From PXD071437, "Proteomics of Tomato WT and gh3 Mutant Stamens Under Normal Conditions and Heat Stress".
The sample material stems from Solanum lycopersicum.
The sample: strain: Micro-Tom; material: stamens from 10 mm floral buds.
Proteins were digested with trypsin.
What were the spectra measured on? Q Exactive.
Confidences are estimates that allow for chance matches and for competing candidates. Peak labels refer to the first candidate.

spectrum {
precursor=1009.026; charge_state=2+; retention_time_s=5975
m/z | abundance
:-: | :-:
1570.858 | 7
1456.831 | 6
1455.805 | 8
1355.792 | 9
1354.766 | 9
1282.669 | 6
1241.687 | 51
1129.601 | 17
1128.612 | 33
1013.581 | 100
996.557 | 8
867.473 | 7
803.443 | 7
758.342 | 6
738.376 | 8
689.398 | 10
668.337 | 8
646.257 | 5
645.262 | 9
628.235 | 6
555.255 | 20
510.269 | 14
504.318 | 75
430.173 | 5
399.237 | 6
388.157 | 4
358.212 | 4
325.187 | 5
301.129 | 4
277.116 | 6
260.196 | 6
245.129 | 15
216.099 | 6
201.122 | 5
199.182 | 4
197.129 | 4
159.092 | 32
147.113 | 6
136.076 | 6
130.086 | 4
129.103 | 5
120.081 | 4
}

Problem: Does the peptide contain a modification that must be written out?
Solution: Modifications to report: none.

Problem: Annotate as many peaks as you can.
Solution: 120.081 (imm(F)), 129.103 (y1-18), 130.086 (y1-17), 147.113 (y1), 159.092 (imm(W)), 216.099 (NT internal), 245.129 (PF internal), 260.196 (y2), 301.129 (WN internal), 325.187 (PLN internal), 358.212 (PFI internal), 430.173 (b4-18), 504.318 (y4), 510.269 (PLNGQ internal), 645.262 (b6-18), 646.257 (b6-17), 689.398 (y6), 758.342 (b7-18), 803.443 (y7), 996.557 (y9-17), 1013.581 (y9), 1128.612 (y10), 1241.687 (y11), 1354.766 (y12), 1455.805 (y13)

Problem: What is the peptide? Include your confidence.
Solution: SSSWNTILDPLNGQPFIK
Match confidence: almost certain, 99%
Next best: none found